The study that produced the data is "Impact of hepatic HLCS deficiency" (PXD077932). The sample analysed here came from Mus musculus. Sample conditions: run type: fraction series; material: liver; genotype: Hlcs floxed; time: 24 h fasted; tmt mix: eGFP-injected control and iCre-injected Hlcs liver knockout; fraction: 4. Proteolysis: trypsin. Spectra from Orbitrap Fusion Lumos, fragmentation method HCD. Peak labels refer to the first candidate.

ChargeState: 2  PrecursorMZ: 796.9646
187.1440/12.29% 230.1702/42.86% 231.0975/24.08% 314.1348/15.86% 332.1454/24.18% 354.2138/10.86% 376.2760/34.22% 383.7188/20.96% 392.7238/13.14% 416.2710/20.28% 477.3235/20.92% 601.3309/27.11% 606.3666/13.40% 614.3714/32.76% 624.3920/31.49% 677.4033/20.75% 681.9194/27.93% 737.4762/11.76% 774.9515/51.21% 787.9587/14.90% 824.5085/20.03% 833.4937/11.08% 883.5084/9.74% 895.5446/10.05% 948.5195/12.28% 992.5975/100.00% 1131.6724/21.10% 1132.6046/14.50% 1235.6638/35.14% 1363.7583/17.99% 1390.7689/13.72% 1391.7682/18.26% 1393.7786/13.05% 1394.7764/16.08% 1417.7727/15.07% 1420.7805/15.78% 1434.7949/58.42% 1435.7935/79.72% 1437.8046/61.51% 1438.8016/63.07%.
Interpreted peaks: 230.17 cleaved tag | 231.10 b2 | 314.13 b3-H2O | 332.15 b3 | 376.28 y1 | 477.32 y2 | 601.33 b5 | 624.39 y3 | 681.92 y10++ | 737.48 y4 | 787.96 prec-H2O++ | 824.51 y5 | 895.54 y6 | 992.60 y7 | 1131.67 y8-NH3
Potential peptides:
* TETIRPASIFTK(+229.16), confident
Molecular formula: C69[13C]4H122N17[15N]O21
Intensity explained: 40%
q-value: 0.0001
From protein: Carnitine O-palmitoyltransferase 2, mitochondrial (Cpt2, P52825)
Location: 499-510
Protein's organism: Mus musculus
Precursor neutral mass: 1591.915 Da